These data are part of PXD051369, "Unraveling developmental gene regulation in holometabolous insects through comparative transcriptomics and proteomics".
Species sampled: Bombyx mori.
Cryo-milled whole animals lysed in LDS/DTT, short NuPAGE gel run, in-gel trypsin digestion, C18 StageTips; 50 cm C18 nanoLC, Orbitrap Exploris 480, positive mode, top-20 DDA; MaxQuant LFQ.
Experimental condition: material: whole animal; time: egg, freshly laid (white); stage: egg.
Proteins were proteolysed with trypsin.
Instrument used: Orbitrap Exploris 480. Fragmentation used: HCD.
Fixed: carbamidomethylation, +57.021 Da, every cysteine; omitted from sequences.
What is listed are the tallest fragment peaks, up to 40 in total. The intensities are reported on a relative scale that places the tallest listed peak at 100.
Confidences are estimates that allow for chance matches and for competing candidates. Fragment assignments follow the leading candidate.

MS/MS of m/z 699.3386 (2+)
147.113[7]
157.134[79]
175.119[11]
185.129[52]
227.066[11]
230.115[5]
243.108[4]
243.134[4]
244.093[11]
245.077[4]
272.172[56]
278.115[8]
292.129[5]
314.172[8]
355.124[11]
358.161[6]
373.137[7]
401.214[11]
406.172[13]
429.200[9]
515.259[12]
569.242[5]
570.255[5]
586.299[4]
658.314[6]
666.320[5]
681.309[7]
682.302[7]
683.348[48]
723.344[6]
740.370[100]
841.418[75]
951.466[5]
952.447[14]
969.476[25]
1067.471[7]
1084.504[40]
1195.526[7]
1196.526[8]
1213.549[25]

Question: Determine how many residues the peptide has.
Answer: Residue count: 13.

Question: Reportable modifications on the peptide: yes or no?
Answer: No, nothing to report.

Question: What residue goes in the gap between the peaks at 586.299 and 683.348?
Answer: The separation is 97.049, consistent with proline (P) at residue mass 97.053.

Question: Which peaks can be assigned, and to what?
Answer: 175.119 = y1 +R; 272.172 = y2 +P; 401.214 = y3 +E; 515.259 = y4 +N; 586.299 = y5 +A; 683.348 = y6 +P; 740.370 = y7 +G; 841.418 = y8 +T; 969.476 = y9 +Q; 1084.504 = y10 +D; 1213.549 = y11 +E; 185.129 = b2 +AL; 314.172 = b3 +E; 429.200 = b4 +D; 666.320 = y6-NH3; 723.344 = y7-NH3; 951.466 = y9-H2O; 952.447 = y9-NH3; 1067.471 = y10-NH3; 1195.526 = y11-H2O; 1196.526 = y11-NH3; 157.134 = a2; 227.066 = internal ED-H2O; 230.115 = internal QT; 243.134 = internal LE; 244.093 = internal DQ; 245.077 = internal ED; 355.124 = internal EDQ-H2O; 358.161 = internal LED; 373.137 = internal EDQ

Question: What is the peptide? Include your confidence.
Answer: ALEDQTGPANEPR
Probability: 99%